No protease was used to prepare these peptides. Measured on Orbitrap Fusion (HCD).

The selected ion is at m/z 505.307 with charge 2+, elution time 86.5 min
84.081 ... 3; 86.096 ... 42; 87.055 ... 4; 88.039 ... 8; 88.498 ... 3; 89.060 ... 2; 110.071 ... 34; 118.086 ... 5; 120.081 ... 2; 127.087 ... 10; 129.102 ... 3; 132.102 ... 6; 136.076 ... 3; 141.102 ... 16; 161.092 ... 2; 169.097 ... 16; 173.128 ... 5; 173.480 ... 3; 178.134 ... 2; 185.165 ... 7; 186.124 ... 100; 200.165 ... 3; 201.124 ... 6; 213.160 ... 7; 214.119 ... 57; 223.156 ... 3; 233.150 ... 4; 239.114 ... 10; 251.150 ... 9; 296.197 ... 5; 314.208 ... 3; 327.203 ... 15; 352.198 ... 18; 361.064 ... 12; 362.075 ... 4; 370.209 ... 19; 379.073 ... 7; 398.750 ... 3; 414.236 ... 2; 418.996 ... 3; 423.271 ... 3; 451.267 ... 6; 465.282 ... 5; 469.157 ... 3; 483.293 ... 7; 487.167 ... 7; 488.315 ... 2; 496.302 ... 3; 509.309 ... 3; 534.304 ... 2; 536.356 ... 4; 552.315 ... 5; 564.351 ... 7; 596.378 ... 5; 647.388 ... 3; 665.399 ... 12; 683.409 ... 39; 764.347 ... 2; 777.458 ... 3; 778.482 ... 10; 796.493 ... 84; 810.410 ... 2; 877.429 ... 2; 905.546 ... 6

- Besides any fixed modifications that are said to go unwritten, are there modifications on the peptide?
  No, none to report.

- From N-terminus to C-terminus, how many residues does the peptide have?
  Length: 9 residues.

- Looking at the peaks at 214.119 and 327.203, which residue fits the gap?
  The peaks are 113.084 apart, matching leucine or isoleucine (L/I) with residue mass 113.084.

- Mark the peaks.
  132.10,y1 +L
233.15,y2 +T
370.21,y3 +H
483.29,y4 +L
596.38,y5 +L
683.41,y6 +S
796.49,y7 +I
398.75,y7(2+)
214.12,b2 +NV
327.20,b3 +I
414.24,b4 +S
777.46,b7 +LLH
352.20,y3-H2O
465.28,y4-H2O
665.40,y6-H2O
778.48,y7-H2O
509.31,b5-H2O
87.06,a1
186.12,a2
496.30,prec-H2O(2+)
173.13,internal-IS-CO
185.17,internal-VI-CO
201.12,internal-IS
213.16,internal-VI
223.16,internal-LH-CO
239.11,internal-HT
251.15,internal-LH
296.20,internal-ISL-H2O
314.21,internal-ISL
451.27,internal-SLLH
86.10,L/I immonium
110.07,H immonium

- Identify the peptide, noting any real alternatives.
  NVISLLHTL (very high)

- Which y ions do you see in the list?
  y1, y2, y3, y4, y5, y6 and y7.

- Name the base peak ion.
  The m/z 186.124 peak is a2, meaning the first 2 residues (NV), charge 1+, minus CO.